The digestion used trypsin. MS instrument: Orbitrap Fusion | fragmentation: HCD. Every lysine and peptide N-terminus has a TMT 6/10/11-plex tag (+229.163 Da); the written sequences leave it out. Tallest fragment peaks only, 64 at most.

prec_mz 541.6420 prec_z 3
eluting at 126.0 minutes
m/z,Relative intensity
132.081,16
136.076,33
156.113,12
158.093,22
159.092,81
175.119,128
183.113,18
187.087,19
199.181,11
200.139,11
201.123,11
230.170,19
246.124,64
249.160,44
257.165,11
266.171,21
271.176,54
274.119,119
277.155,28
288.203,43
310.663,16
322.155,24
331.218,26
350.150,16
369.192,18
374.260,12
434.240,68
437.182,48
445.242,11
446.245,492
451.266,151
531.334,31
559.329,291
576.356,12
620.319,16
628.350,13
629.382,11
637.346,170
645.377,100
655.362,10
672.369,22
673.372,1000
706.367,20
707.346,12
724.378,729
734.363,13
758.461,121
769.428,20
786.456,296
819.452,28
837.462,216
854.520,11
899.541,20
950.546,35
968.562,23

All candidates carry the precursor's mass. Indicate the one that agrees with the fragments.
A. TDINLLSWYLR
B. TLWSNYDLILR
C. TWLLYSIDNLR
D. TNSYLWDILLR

Select A (TDINLLSWYLR). Ion types: b and y; matched: 13 for A, 3 for B, 3 for C and 3 for D.

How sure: very strong, 99%
Assigned peaks: Imm-Y 136.076; y1-NH3 158.093; Imm-W 159.092; y1 175.119; LS-H2O internal 183.113; LS internal 201.123; whole tag 230.170; SW-CO internal 246.124; YL-CO internal 249.160; y2-NH3 271.176; SW internal 274.119; YL internal 277.155; y2 288.203; y4-NH3^2+ 310.663; WY-CO internal 322.155; b1 331.218; WY internal 350.150; y3-NH3 434.240; SWY internal 437.182; b2 446.245; y3 451.266; a3 531.334; b3 559.329; y4-NH3 620.319; y4 637.346; a4 645.377; b4-H2O 655.362; b4 673.372; y5-H2O 706.367; y5-NH3 707.346; y5 724.378; a5 758.461; b5-NH3 769.428; b5 786.456; y6-H2O 819.452; y6 837.462; b6 899.541; y7 950.546; b7-H2O 968.562